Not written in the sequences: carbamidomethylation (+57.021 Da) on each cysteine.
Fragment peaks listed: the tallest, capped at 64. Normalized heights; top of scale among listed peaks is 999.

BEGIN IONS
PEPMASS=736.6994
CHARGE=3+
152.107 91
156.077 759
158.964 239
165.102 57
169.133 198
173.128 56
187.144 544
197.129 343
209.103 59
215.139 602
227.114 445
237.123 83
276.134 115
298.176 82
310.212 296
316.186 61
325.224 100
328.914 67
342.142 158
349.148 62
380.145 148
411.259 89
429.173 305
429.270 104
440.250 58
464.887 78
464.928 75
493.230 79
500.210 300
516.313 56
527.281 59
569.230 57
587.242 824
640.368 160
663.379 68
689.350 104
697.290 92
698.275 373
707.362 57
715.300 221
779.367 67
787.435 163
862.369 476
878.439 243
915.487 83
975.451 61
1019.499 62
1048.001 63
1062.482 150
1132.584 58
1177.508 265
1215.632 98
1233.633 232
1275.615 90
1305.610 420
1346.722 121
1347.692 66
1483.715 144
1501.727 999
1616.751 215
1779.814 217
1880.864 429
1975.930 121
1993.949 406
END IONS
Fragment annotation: {"y1": 156.077, "a2": 187.144, "b2-18": 197.129, "y2-18": 209.103, "b2": 215.139, "y2": 227.114, "internal-FQ": 276.134, "internal-TLT-18": 298.176, "b3-18": 310.212, "internal-TLT": 316.186, "internal-PVK": 325.224, "y3": 342.142, "y7-18^2": 349.148, "internal-TYD": 380.145, "b4-18": 411.259, "y4": 429.173, "b4": 429.270, "internal-DPVK": 440.250, "internal-LTYD": 493.230, "y5": 500.210, "internal-PVKDS": 527.281, "y6-18": 569.230, "y6": 587.242, "internal-PVKDSL": 640.368, "b6-18": 689.350, "y7-18": 697.290, "y7-17": 698.275, "b6": 707.362, "y7": 715.300, "y8": 862.369, "y9": 975.451, "y19^2": 1048.001, "y10": 1062.482, "y11": 1177.508, "b11-18": 1215.632, "b11": 1233.633, "y12": 1305.610, "b12": 1346.722, "y14-18": 1483.715, "y14": 1501.727, "y15": 1616.751, "y16": 1779.814, "y17": 1880.864, "y18-18": 1975.930, "y18": 1993.949}
Proposed sequence: LTLTYDPVKDSLFQSASDAH, almost certain
Mods: none
Monoisotopic mass: 2207.0746 Da
Backbone bonds with an ion: 18 of 19
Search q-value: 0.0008
Protein: ABC uptake transporter, substrate-binding protein (NVIE_024150, A0A060HND3)
Location: 312-331
Observed mass: 2207.076 Da
Specificity: one end was not made by the enzyme

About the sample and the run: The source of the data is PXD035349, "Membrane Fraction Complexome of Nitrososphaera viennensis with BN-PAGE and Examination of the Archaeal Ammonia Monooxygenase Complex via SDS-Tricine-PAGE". organism=Nitrososphaera viennensis EN76. Recorded for this sample: strain: EN76; material: membrane fraction; medium: freshwater medium with ammonium chloride and pyruvate; setting: continuous bioreactor culture; extract: n-dodecyl-beta-D-maltoside solubilised membrane proteins, gel bands. Proteins were proteolysed with trypsin. The experiment used Q Exactive HF as its mass spectrometer. Fragment peaks have been charge-reduced to 1+ wherever their charge could be determined.